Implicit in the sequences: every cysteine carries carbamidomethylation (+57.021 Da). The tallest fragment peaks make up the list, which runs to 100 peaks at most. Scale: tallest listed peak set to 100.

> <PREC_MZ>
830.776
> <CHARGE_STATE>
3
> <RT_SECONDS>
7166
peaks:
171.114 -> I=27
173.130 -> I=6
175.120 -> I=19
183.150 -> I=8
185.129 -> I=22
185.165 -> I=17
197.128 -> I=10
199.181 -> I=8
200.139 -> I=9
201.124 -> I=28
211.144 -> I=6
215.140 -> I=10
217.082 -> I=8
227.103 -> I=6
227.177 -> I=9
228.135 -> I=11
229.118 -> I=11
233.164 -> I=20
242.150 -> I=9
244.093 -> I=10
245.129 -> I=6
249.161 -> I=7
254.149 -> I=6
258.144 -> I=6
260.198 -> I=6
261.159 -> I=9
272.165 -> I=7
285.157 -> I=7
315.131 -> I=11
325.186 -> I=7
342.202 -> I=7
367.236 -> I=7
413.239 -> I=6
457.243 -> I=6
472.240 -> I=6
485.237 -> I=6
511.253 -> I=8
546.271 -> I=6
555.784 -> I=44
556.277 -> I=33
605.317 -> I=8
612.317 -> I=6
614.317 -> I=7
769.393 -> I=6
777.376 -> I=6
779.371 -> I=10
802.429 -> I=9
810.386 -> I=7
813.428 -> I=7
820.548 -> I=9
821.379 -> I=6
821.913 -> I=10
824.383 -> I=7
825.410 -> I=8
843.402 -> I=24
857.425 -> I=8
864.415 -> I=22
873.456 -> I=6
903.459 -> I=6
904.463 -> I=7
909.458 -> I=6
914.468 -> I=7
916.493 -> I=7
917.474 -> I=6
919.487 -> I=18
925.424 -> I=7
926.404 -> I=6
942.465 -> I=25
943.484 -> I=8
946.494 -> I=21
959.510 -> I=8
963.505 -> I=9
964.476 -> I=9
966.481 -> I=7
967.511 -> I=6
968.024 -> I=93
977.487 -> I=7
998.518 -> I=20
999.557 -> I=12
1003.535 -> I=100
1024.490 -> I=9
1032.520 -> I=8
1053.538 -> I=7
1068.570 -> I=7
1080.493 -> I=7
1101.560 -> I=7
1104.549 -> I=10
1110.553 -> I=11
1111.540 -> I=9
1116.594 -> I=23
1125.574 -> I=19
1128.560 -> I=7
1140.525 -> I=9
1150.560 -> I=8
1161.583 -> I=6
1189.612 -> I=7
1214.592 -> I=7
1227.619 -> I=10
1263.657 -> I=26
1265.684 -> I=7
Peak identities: no ion series assigned
Plausible peptides: unassigned

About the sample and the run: Proteolytic enzyme: trypsin.